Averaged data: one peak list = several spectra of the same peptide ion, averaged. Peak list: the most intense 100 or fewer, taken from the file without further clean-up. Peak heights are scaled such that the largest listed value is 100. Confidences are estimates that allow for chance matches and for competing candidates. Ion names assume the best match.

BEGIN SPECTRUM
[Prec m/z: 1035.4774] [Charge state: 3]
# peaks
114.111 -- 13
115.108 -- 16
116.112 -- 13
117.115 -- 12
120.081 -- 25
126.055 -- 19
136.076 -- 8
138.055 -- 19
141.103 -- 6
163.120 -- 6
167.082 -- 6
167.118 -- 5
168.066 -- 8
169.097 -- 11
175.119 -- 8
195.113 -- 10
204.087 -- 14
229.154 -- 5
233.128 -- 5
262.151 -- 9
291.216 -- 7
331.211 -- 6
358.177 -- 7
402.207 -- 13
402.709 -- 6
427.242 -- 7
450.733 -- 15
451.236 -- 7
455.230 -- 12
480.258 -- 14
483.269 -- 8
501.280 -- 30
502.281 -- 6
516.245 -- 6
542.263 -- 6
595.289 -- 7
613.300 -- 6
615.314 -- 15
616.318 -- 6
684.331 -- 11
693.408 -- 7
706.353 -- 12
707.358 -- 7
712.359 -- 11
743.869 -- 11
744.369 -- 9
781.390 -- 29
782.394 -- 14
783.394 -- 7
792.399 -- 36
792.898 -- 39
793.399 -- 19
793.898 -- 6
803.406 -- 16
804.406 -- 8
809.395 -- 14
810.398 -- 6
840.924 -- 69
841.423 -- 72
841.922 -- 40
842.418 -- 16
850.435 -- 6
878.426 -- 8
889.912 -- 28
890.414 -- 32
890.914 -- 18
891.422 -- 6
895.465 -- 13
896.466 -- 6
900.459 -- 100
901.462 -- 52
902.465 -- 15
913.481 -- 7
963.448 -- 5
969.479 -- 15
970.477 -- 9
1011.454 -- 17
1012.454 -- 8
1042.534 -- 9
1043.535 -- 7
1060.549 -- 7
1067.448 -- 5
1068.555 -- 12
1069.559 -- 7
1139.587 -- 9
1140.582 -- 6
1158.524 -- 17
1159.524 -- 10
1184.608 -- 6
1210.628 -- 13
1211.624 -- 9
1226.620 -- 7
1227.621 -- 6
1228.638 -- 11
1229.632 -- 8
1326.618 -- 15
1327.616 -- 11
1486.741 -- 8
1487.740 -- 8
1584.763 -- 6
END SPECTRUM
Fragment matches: {"175.119": "y1 +R", "262.151": "y2 +S", "480.258": "y4 +AF", "706.353": "y6 +PE", "803.406": "y7 +P", "402.207": "y7++", "900.459": "y8 +P", "450.733": "y8++", "889.912": "y16++", "331.211": "b2 +(itraq4)-SV", "809.395": "b6", "1011.454": "b8 +SD", "1158.524": "b9 +F", "1326.618": "b11 +PA", "969.479": "y9-H3PO4", "1068.555": "y10-H3PO4", "1139.587": "y11-H3PO4", "1226.620": "y12-H3PO4", "1486.741": "y14-H3PO4", "743.869": "y14-H3PO4++", "792.399": "y15-H3PO4++", "840.924": "y16-H3PO4++", "501.280": "b4-H3PO4", "913.481": "b8-H3PO4", "1060.549": "b9-H3PO4", "1228.638": "b11-H3PO4", "781.390": "a6", "141.103": "int PA-CO", "167.118": "int PP-CO", "169.097": "int PA", "195.113": "int PP", "358.177": "int PPY", "455.230": "int PPPY", "516.245": "int PPYSA", "542.263": "int PPPYS", "613.300": "int PPPYSA", "615.314": "int PPYSAV", "120.081": "imm. F", "136.076": "imm. Y", "114.111": "tag reporter", "115.108": "tag reporter", "116.112": "tag reporter", "117.115": "tag reporter", "402.709": "y7++ isotope", "451.236": "y8++ isotope", "502.281": "b4-H3PO4 isotope", "616.318": "int PPYSAV isotope", "707.358": "y6 isotope", "744.369": "y14-H3PO4++ isotope", "782.394": "a6 isotope", "783.394": "a6 2nd isotope", "792.898": "y15-H3PO4++ isotope", "793.399": "y15-H3PO4++ 2nd isotope", "793.898": "y15-H3PO4++ 3rd isotope", "804.406": "y7 isotope", "810.398": "b6 isotope", "841.423": "y16-H3PO4++ isotope", "841.922": "y16-H3PO4++ 2nd isotope", "842.418": "y16-H3PO4++ 3rd isotope", "890.414": "y16++ isotope", "890.914": "y16++ 2nd isotope", "891.422": "y16++ 3rd isotope", "901.462": "y8 isotope", "902.465": "y8 2nd isotope", "970.477": "y9-H3PO4 isotope", "1012.454": "b8 isotope", "1069.559": "y10-H3PO4 isotope", "1140.582": "y11-H3PO4 isotope", "1159.524": "b9 isotope", "1227.621": "y12-H3PO4 isotope", "1229.632": "b11-H3PO4 isotope", "1327.616": "b11 isotope", "1487.740": "y14-H3PO4 isotope"}
First choice: (itraq4)-SVTS(ph)PISDFPAPPPYSAVS(ph)PPPEAFSR
Match confidence: 0.98
PTMs: an iTRAQ 4-plex tag on the N-terminus, phosphorylation on S4 and phosphorylation on S19 | Elemental formula: C133[13C]3H204N31[15N]O47P2 | Intensity explained: 83% | Organism: Mus musculus | Order not fixed by the main ion series: S1-V2, T3-I6, S7-D8, P10-A11, P12-S19, P22-E23, A24-F25

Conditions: The material is from Mus musculus. Tandem mass spectra were obtained by HCD.